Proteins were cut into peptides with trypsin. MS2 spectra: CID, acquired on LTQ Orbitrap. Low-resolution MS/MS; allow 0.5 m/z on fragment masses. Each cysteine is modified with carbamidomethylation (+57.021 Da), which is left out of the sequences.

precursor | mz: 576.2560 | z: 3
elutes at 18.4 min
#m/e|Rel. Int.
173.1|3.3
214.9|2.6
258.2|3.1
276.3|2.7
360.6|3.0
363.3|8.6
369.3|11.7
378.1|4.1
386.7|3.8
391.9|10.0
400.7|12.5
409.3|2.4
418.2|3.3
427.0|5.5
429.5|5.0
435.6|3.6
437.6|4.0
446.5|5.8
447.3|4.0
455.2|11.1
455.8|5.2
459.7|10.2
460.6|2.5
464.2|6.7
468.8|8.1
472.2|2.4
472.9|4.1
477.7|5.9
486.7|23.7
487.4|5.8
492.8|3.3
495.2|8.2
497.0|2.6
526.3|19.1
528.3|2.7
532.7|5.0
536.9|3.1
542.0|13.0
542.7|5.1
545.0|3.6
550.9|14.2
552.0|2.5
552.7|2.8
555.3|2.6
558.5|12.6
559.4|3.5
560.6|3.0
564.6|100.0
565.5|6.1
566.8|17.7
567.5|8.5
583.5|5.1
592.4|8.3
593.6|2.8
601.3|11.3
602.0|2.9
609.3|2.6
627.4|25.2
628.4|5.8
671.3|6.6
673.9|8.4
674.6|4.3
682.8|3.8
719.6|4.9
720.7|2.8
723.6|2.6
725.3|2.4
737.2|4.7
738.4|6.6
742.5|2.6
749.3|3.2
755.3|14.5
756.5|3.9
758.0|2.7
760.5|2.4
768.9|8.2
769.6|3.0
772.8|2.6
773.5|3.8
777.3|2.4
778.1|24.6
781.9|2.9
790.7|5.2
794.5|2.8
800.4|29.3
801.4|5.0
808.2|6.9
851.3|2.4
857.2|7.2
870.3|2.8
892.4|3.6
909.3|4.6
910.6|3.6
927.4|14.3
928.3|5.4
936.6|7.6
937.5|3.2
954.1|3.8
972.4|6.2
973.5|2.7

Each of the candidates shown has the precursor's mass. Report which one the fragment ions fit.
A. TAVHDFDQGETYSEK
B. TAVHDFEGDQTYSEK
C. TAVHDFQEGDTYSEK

Answer: B
Ion types: b and y; matched: 16 for A, 26 for B and 17 for C.

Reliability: 0.99
Fragment matches: b7 at 800.4 | y5 at 627.4 | y13^2 at 778.1 | b9^2 at 486.7 | y4 at 526.3 | y6 at 755.3 | y8 at 927.4 | b10^2 at 550.9 | b10-H2O^2 at 542.0 | b7^2 at 400.7 | b11^2 at 601.3 | y8-H2O^2 at 455.2 | b7-H2O^2 at 391.9 | y3 at 363.3 | b12-H2O^2 at 673.9 | b11-H2O^2 at 592.4 | y13-H2O^2 at 768.9 | b6 at 671.3 | b9 at 972.4 | y5 M+1 at 628.4 | y8 M+1 at 928.3 | b7 M+1 at 801.4 | y6 M+1 at 756.5 | b2 at 173.1 | y2-H2O at 258.2 | y7 at 870.3 | y2 at 276.3 | b9 M+1 at 973.5 | y5-H2O at 609.3 | b4 at 409.3